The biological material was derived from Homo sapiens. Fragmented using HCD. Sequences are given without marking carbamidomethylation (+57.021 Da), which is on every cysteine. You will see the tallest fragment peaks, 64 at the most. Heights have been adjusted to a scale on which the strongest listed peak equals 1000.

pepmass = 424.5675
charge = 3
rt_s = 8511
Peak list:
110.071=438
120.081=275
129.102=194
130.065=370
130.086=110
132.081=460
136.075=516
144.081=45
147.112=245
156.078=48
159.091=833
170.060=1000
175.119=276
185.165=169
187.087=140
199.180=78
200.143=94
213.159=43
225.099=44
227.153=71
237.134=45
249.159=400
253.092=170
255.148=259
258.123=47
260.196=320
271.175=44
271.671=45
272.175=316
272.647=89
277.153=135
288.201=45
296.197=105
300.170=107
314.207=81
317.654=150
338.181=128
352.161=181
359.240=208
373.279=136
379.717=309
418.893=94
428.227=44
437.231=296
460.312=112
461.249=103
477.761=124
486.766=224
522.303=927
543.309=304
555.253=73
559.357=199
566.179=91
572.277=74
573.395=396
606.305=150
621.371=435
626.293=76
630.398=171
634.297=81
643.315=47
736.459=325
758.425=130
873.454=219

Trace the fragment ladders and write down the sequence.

The precursor ion (m/z 424.5675, charge 3+) has a neutral mass of 1270.681 Da.

Beginning at water plus a proton (19.018), read the y ions from the C-terminus:
y1 175.119: +156.101 = R
y2 288.201: +113.082 = L/I
y3 359.240: +71.039 = A
y4 522.303: +163.063 = Y
y5 621.371: +99.068 = V
y6 758.425: +137.054 = H
y7 873.454: +115.029 = D
Last y ion to whole peptide (MH+): 398.23 = a stretch that the mass alone does not identify

Partial sequence: <398.23>DHVYALR. Leu and Ile weigh the same, so both are written L.

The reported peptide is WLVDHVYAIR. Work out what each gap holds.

398.23: WLV, 398.232 by calculation
The whole peptide comes to 1270.682 Da, against 1270.681 measured.

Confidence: 99%
Explained peaks: {"522.30": "y4", "159.09": "imm. W", "136.08": "imm. Y", "110.07": "imm. H", "621.37": "y5", "272.18": "a2", "379.72": "y6 2+", "543.31": "y9 2+", "437.23": "y7 2+", "175.12": "y1", "486.77": "y8 2+", "873.45": "y7", "359.24": "y3", "352.16": "internal-VDH", "253.09": "internal-DH", "185.17": "internal-LV-CO", "758.43": "y6", "477.76": "y8-H2O 2+", "300.17": "b2", "418.89": "precursor-NH3 3+", "237.13": "internal-HV", "288.20": "y2", "271.18": "y2-NH3", "428.23": "y7-H2O 2+", "225.10": "internal-DH-CO", "213.16": "internal-LV"}